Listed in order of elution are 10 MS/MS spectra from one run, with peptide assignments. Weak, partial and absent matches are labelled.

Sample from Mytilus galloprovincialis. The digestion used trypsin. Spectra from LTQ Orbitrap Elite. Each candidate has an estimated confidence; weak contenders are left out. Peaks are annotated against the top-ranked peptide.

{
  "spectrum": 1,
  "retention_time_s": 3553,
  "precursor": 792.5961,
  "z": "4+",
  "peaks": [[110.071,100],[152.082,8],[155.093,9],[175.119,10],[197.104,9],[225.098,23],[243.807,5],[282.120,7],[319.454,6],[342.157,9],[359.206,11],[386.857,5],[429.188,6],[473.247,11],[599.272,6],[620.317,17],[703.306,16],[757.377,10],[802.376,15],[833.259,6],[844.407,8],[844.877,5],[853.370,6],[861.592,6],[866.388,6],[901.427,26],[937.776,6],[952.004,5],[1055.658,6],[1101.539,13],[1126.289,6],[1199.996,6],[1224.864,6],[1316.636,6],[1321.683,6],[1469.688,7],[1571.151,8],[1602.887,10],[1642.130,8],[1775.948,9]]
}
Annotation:
175.119 → y1 +R
359.206 → y3 +PS
473.247 → y4 +N
620.317 → y5 +F
757.377 → y6 +H
844.407 → y7 +S
901.427 → y8 +G
1101.539 → y10 +SL
225.098 → b2 +HS
703.306 → b6
802.376 → b7 +V
197.104 → a2
282.120 → internal-SHG
342.157 → internal-HGF
429.188 → internal-HQY
110.071 → imm. H
Proposed peptide: HSHGFHVHQYGDTSNSC(+57.02)DSLGSHFNPSR (high, 90%)
Mass error: +3.3 ppm; Bonds covered: 11 of 27; Neutral mass: 3166.355 Da

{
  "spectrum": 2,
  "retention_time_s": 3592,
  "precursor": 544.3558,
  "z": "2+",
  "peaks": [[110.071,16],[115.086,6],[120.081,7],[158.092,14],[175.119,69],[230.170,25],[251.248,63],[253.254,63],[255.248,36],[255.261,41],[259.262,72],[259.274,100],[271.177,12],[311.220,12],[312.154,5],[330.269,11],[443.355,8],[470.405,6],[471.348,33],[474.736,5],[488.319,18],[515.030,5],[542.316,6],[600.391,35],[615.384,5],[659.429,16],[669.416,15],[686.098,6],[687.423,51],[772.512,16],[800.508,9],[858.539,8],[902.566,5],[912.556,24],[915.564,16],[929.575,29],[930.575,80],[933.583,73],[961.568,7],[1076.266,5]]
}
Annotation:
175.119 → y1 +R
488.319 → y4 +SIL
471.348 → b2 +K(+229.16)I
600.391 → b3 +E
687.423 → b4 +S
800.508 → b5 +I
158.092 → y1-NH3
271.177 → y2-NH3
669.416 → b4-H2O
330.269 → a1
443.355 → a2
659.429 → a4
772.512 → a5
230.170 → intact tag
Proposed peptide: K(+229.16)IESILR (moderate, 70%); (+229.16)-KIESILR (very low, 5%)
Neutral mass: 1086.697 Da

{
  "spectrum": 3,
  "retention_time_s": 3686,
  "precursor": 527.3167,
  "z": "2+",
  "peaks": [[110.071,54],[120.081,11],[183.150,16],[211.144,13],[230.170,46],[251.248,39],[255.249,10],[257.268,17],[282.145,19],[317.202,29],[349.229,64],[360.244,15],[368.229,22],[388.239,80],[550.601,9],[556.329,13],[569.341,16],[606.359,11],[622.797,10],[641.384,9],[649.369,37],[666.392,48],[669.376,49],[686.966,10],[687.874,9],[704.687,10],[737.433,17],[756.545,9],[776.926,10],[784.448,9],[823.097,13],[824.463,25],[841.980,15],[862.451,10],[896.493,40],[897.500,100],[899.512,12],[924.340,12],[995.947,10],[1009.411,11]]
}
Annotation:
569.341 → y5
666.392 → y6 +P
737.433 → y7 +A
317.202 → b1 +(+229.16)-S
388.239 → b2 +A
669.376 → b5 +PPS
368.229 → y3-NH3
649.369 → y6-NH3
360.244 → a2
641.384 → a5
282.145 → internal-PPS
230.170 → intact tag
Proposed peptide: (+229.16)-SAPPSPLR (very high, 98%)
Mass error: +0.7 ppm; Bonds covered: 4 of 7; Neutral mass: 1052.619 Da

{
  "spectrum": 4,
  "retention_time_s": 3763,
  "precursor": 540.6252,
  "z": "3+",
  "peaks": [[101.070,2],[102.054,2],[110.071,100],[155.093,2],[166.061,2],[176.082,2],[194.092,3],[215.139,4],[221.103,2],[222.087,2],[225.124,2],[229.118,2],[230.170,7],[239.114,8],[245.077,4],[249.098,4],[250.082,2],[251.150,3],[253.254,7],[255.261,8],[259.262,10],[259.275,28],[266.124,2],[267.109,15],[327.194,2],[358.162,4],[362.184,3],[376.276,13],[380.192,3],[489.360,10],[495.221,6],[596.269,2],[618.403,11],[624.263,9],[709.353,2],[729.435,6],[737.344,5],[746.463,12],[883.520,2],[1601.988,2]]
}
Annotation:
376.276 → y1 +K(+229.16)
489.360 → y2 +I
618.403 → y3 +E
746.463 → y4 +Q
883.520 → y5 +H
267.109 → b2 +HE
380.192 → b3 +I
495.221 → b4 +D
624.263 → b5 +E
737.344 → b6 +L
729.435 → y4-NH3
249.098 → b2-H2O
362.184 → b3-H2O
239.114 → a2
596.269 → a5
709.353 → a6
229.118 → internal-ID
245.077 → internal-DE
251.150 → internal-LH
266.124 → internal-HQ
358.162 → internal-EID
101.070 → imm. Q
102.054 → imm. E
110.071 → imm. H
230.170 → intact tag
Proposed peptide: HEIDELHQEIK(+229.16) (very high, 99%)
Mass error: +1.2 ppm; Bonds covered: 9 of 10; Neutral mass: 1618.854 Da

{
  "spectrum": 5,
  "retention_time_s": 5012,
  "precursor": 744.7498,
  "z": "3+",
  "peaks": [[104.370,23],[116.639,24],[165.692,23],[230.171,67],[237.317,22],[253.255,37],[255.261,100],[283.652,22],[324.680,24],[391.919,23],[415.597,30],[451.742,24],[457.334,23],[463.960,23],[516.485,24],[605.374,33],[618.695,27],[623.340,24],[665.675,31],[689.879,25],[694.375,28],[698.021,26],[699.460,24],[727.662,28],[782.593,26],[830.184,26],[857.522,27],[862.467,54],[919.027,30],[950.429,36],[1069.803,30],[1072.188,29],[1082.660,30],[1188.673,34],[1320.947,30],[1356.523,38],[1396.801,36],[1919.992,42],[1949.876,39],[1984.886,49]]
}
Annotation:
623.340 → y3 +C(+57.02)SK(+229.16)
694.375 → y4 +A
862.467 → y6 +PA
457.334 → b2 +K(+229.16)V
699.460 → b4 +IE
857.522 → b6 +GT
230.171 → intact tag
Proposed peptide: K(+229.16)VIEGTPSESLPAAC(+57.02)SK(+229.16) (moderate, 70%); (+229.16)-KVIEGTPSESLPAAC(+57.02)SK(+229.16) (very low, 20%)
Neutral mass: 2231.228 Da

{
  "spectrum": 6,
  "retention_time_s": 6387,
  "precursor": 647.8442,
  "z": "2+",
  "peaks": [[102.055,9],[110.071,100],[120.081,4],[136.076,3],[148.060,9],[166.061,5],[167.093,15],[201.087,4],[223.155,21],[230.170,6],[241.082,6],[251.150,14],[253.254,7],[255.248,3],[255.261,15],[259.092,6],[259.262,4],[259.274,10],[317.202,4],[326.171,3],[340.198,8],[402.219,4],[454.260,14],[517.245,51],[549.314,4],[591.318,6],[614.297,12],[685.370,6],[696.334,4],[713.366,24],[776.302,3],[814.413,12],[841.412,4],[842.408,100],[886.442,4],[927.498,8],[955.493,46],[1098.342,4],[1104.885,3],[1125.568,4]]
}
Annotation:
340.198 → y3 +HIA
402.219 → b2 +(+229.16)-GD
517.245 → b3 +D
614.297 → b4 +P
713.366 → b5 +V
842.408 → b6 +E
955.493 → b7 +I
685.370 → a5
814.413 → a6
927.498 → a7
223.155 → internal-IH-CO
251.150 → internal-IH
326.171 → internal-PVE
102.055 → imm. E
110.071 → imm. H
230.170 → intact tag
Proposed peptide: (+229.16)-GDDPVEIHIA (very high, 98%)
Mass error: -2.3 ppm; Bonds covered: 6 of 9; Neutral mass: 1293.674 Da

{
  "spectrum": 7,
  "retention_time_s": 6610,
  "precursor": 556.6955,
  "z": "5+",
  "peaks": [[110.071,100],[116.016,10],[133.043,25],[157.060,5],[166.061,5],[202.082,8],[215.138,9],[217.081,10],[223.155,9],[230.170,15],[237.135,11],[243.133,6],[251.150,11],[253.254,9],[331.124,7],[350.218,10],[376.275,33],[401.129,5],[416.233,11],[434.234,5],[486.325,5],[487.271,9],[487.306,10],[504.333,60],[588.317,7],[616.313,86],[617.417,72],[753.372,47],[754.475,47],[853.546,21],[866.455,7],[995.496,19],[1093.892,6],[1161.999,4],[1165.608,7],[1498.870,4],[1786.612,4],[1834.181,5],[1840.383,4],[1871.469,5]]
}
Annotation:
376.275 → y1 +K(+229.16)
504.333 → y2 +Q
617.417 → y3 +L
754.475 → y4 +H
853.546 → y5 +V
416.233 → b2 +(+229.16)-AD
487.271 → b3 +A
616.313 → b4 +E
753.372 → b5 +H
866.455 → b6 +L
995.496 → b7 +E
1165.608 → b9 +LG
486.325 → y2-H2O
487.306 → y2-NH3
588.317 → a4
202.082 → internal-SN
215.138 → internal-LE-CO
217.081 → internal-SE
223.155 → internal-HL-CO
237.135 → internal-VH
243.133 → internal-LE
251.150 → internal-HL
331.124 → internal-NSE
350.218 → internal-IVH
110.071 → imm. H
133.043 → imm. C(cam)
230.170 → intact tag
Proposed peptide: (+229.16)-ADAEHLELGC(+57.02)ASNSEIVHLQK(+229.16) (very high, 99%)
Mass error: +1.3 ppm; Bonds covered: 12 of 20; Neutral mass: 2778.441 Da

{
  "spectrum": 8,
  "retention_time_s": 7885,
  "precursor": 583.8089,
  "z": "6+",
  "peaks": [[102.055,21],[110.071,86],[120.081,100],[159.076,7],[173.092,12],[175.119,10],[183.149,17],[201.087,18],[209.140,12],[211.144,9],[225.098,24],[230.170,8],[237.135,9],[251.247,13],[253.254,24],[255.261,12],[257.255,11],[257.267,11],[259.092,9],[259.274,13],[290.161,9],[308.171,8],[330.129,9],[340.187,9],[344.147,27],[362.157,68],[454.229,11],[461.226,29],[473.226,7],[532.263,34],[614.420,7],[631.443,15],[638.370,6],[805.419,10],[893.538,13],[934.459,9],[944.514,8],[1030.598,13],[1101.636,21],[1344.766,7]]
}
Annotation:
175.119 → y1 +R
631.443 → y3 +K(+229.16)V
893.538 → y5 +FD
1030.598 → y6 +H
1101.636 → y7 +A
225.098 → b2 +SH
362.157 → b3 +H
461.226 → b4 +V
532.263 → b5 +A
614.420 → y3-NH3
344.147 → b3-H2O
159.076 → internal-SA
173.092 → internal-AE-CO
183.149 → internal-PI-CO
201.087 → internal-AE
209.140 → internal-HV-CO
211.144 → internal-PI
237.135 → internal-HV
259.092 → internal-EE
308.171 → internal-HVA
330.129 → internal-AEE
340.187 → internal-PIE
454.229 → internal-PIEN
102.055 → imm. E
110.071 → imm. H
120.081 → imm. F
230.170 → intact tag
Proposed peptide: SHHVAFSAELTHPIENIAAEEIAHFDK(+229.16)VR (high, 90%)
Mass error: +1.2 ppm; Bonds covered: 9 of 28; Neutral mass: 3496.810 Da

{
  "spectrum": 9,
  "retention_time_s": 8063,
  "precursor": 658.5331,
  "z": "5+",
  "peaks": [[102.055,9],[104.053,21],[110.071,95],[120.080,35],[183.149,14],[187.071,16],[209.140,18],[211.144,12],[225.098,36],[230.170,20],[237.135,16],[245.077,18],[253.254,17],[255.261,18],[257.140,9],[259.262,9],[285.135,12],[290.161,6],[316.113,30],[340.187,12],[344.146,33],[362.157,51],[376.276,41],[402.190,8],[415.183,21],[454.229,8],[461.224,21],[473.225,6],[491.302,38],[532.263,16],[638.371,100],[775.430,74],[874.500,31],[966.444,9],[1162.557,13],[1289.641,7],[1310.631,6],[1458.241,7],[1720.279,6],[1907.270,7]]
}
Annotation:
376.276 → y1 +K(+229.16)
491.302 → y2 +D
638.371 → y3 +F
775.430 → y4 +H
874.500 → y5 +V
225.098 → b2 +SH
362.157 → b3 +H
461.224 → b4 +V
532.263 → b5 +A
966.444 → b9
344.146 → b3-H2O
1162.557 → b11-H2O
183.149 → internal-PI-CO
187.071 → internal-AD
209.140 → internal-HV-CO
211.144 → internal-PI
237.135 → internal-HV
245.077 → internal-DE
257.140 → internal-HF-CO
285.135 → internal-HF
316.113 → internal-ADE
340.187 → internal-PIE
415.183 → internal-VADE
454.229 → internal-PIEN
102.055 → imm. E
104.053 → imm. M
110.071 → imm. H
120.080 → imm. F
230.170 → intact tag
Proposed peptide: SHHVAFSAELTHPIENMVADEVVHFDK(+229.16) (high, 90%)
Mass error: +1.7 ppm; Bonds covered: 10 of 26; Protein: C1q domain-containing protein (MGAL_10B068460, A0A8B6BRR3); Protein positions: 100-126; Neutral mass: 3287.629 Da

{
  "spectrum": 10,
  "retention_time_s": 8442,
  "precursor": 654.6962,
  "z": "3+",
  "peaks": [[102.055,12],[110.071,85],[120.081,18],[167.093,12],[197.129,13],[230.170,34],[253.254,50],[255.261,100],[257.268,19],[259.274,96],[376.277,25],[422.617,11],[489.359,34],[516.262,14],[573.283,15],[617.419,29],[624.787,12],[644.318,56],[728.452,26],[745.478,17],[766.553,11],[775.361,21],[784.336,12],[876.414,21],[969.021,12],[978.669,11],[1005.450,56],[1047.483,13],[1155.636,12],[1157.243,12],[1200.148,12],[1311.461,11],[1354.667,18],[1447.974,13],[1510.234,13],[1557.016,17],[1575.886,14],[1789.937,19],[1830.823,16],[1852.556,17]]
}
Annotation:
376.277 → y1 +K(+229.16)
489.359 → y2 +L
617.419 → y3 +Q
745.478 → y4 +Q
516.262 → b3 +(+229.16)-GNN(+0.98)
573.283 → b4 +G
644.318 → b5 +A
775.361 → b6 +M
876.414 → b7 +T
1005.450 → b8 +E
728.452 → y4-NH3
102.055 → imm. E
230.170 → intact tag
Proposed peptide: (+229.16)-GNN(+0.98)GAMTEVIQQLK(+229.16) (high, 85%); (+229.16)-GN(+0.98)NGAMTEVIQQLK(+229.16) (very low, 10%)
Mass error: +0.5 ppm; Bonds covered: 10 of 13; Protein: Vitellogenin domain-containing protein (MGAL_10B068583, A0A8B6DJL7); Protein positions: 135-148; Neutral mass: 1961.067 Da